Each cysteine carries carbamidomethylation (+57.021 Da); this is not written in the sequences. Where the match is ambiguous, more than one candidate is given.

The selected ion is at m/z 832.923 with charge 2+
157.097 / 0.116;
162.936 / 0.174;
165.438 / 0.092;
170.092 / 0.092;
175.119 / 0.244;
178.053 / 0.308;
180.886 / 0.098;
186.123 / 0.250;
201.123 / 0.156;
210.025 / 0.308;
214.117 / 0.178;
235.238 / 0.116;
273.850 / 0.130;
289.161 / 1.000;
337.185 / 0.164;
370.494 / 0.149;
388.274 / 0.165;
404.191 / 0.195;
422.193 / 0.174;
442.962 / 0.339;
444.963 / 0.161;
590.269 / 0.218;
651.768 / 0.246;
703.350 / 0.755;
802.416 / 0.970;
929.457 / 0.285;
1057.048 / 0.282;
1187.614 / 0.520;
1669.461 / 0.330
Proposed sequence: VGGTYSGQIVLWDNR (firm)
Modified residues: none
Molecular formula: C74H113N21O23
Explained intensity: 54%
Bonds covered: 9 of 14
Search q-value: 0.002
Neutral mass: 1663.831 Da
Peptide ends: one end was not made by the enzyme
Order not shown by the fragments: V1-G2, T4-Y5, S6-I9
Fragment annotation:
- 157.097: b2
- 175.119: y1
- 186.123: a3
- 214.117: b3
- 289.161: y2
- 404.191: y3
- 590.269: y4
- 703.350: y5
- 802.416: y6
- 1187.614: y10

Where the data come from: Sample conditions: organism: Carassius carassius. Digestion enzyme: trypsin. Spectrometer: Q Exactive.